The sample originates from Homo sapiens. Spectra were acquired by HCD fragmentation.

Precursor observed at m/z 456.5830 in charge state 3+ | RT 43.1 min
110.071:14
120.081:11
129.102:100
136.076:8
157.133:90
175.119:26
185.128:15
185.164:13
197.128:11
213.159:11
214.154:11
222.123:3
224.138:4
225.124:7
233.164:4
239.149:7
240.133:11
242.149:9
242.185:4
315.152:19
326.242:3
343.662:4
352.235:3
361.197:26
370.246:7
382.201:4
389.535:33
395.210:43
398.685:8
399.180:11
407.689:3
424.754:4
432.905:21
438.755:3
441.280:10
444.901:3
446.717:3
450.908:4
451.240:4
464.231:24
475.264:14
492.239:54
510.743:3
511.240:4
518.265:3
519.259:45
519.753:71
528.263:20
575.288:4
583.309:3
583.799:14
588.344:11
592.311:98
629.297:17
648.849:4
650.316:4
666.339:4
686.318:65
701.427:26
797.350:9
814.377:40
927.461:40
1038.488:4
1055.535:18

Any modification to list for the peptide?
No, nothing to report.

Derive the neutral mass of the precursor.
The neutral mass is 1366.727 Da, from (m/z − 1.00728) × 3.

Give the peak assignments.
| m/z | ion |
|---|---|
| 592.311 | y9(2+) |
| 157.133 | a2 |
| 519.753 | y8-NH3(2+) |
| 686.318 | y5 |
| 492.239 | y3 |
| 395.210 | y9(3+) |
| 814.377 | y6 |
| 927.461 | y7 |
| 361.197 | y2 |
| 175.119 | y1 |
| 464.231 | y7(2+) |
| 432.905 | y10(3+) |
| 528.263 | y8(2+) |
| 315.152 | y4(2+) |
| 629.297 | y4 |
| 185.128 | b2 |
| 583.799 | y9-NH3(2+) |
| 110.071 | H immonium |
| 214.154 | internal-QL-CO |
| 399.180 | y6-NH3(2+) |
| 441.280 | b4 |
| 242.149 | internal-QL |
| 797.350 | y6-NH3 |
| 370.246 | internal-LKQ |
| 242.185 | internal-LK |
| 451.240 | parent-NH3(3+) isotope |
| 648.849 | y10(2+) |
| 343.662 | y5(2+) |
| 1038.488 | y8-NH3 |
| 450.908 | parent-NH3(3+) |
| 438.755 | b8(2+) |
| 407.689 | y6(2+) |

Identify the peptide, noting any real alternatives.
ALKQLQGHMWR
Est. probability: 0.99
Close rivals: -